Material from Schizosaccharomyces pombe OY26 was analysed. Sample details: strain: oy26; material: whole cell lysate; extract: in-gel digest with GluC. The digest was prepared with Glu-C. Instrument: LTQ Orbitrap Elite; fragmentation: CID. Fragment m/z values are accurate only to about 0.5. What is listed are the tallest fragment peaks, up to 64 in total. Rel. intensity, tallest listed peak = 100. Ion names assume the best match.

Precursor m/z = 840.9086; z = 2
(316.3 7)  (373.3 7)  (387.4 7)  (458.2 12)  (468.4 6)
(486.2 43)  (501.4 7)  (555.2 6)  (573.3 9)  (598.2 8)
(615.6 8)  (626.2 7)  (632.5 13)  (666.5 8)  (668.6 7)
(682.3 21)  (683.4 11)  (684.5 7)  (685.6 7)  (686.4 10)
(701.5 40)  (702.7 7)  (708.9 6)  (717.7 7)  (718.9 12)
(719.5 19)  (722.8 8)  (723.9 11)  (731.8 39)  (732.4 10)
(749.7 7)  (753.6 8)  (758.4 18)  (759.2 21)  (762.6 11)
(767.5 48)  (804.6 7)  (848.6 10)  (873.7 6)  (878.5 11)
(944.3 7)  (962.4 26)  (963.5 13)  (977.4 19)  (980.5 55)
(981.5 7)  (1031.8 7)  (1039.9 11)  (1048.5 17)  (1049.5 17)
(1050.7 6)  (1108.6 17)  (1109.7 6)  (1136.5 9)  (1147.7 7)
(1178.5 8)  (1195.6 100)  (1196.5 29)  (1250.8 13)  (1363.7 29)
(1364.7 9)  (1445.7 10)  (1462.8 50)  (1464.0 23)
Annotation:
632.5 y7
719.5 y8 +S
980.5 y10 +FN
1108.6 y11 +Q
1195.6 y12 +S
316.3 b3 +LSD
387.4 b4 +A
486.2 b5 +V
573.3 b6 +S
701.5 b7 +Q
848.6 b8 +F
962.4 b9 +N
1049.5 b10 +S
1136.5 b11 +S
1363.7 b14 +GGL
1462.8 b15 +V
468.4 b5-18
555.2 b6-18
1445.7 b15-17
702.7 b7+i
981.5 y10+i
1109.7 y11+i
1196.5 y12+i
1364.7 b14+i
1464.0 b15+i
First choice: LSDAVSQFNSSGGLVAE [0.99]
Mods: none | Chemical formula: C71H113N19O28 | Intensity explained: 55% | Bonds covered: 11 of 16 | Source protein: Ubiquitin carboxyl-terminal hydrolase 6 (ubp6, Q92353) | Protein positions: 125-141 | Species: Schizosaccharomyces pombe